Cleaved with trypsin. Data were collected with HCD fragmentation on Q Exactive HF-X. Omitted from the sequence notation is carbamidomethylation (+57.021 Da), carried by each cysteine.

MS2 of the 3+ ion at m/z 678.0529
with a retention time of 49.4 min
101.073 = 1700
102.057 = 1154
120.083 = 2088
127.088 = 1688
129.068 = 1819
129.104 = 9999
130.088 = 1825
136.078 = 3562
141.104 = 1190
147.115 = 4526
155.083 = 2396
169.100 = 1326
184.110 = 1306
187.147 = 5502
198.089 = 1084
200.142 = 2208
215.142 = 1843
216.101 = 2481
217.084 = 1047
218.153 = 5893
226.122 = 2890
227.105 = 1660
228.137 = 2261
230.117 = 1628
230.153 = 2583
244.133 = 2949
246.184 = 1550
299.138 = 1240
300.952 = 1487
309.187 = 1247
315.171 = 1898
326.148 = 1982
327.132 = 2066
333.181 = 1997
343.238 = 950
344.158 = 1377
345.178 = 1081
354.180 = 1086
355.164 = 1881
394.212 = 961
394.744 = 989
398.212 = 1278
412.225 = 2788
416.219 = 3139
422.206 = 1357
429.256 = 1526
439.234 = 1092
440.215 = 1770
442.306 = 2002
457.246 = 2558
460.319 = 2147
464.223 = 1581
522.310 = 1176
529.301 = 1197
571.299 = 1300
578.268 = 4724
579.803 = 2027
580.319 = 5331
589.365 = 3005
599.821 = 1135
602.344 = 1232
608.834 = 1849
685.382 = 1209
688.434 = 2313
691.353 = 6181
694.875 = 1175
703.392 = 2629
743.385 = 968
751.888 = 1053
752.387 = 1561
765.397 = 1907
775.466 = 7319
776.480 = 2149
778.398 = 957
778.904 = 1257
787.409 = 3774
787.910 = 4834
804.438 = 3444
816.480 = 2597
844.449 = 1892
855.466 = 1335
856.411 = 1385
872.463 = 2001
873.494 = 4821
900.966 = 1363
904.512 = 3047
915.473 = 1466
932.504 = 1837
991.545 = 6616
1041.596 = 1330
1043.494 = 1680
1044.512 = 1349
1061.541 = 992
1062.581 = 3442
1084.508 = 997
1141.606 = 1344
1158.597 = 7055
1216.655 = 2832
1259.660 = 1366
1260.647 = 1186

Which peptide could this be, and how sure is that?
TKIVCTIGPASESVETLVK (probable, 90%)

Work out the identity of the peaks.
{"102.057": "immonium E", "129.104": "y1-H2O", "130.088": "y1-NH3", "147.115": "y1", "226.122": "internal GPA", "230.153": "b2", "246.184": "y2", "343.238": "b3", "442.306": "b4", "460.319": "y4", "580.319": "y11++", "589.365": "y5", "599.821": "y12-H2O++", "602.344": "b5", "608.834": "y12++", "685.382": "b6-H2O", "688.434": "y6", "703.392": "b6", "775.466": "y7", "778.398": "b15-NH3++", "778.904": "b15-NH3++ 13C", "787.409": "y15-NH3++", "787.910": "y15-NH3++ 13C", "816.480": "b7", "873.494": "b8", "904.512": "y8", "991.545": "y9", "1041.596": "b10", "1062.581": "y10", "1216.655": "y12"}
Another precursor seems to contribute: AGTNLADKTPEQLLNMDAK (3+, m/z 677.35): b2 129.068, y2 218.153, b3 230.117, y3 333.181, b5 457.246, y4 464.223, y5 578.268, y6 691.353, y7 804.438, b9 872.463, y8 932.504, y9 1061.541, y10 1158.597